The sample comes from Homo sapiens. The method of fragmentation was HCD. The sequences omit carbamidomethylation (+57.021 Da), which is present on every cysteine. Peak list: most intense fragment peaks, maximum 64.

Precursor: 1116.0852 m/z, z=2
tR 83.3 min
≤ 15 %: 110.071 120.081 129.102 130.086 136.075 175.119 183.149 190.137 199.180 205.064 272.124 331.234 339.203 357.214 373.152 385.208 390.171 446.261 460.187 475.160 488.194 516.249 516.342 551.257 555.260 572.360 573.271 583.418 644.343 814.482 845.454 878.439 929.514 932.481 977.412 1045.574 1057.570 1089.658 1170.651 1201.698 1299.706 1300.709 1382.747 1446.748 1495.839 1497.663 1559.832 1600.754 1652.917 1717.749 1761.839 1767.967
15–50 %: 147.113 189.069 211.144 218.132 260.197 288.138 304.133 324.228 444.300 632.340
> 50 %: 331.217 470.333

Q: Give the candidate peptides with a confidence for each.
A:
#1 MGVLDGVLM(+15.99)ELQDCALPLLK [0.90]

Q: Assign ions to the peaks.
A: y1-H2O at 129.102, y1-NH3 at 130.086, y1 at 147.113, LP-CO internal at 183.149, b2 at 189.069, LP internal at 211.144, y2 at 260.197, DGV internal at 272.124, b3 at 288.138, LPL internal at 324.228, GVLD internal at 385.208, LM(+15.99)E internal at 390.171, DCAL internal at 460.187, y4 at 470.333, QDCA internal at 475.160, b5 at 516.249, b6-H2O at 555.260, b6 at 573.271, y5 at 583.418, y7 at 814.482, y8 at 929.514, y9 at 1057.570, y10 at 1170.651, y11 at 1299.706, y11 iso1 at 1300.709, y13 at 1559.832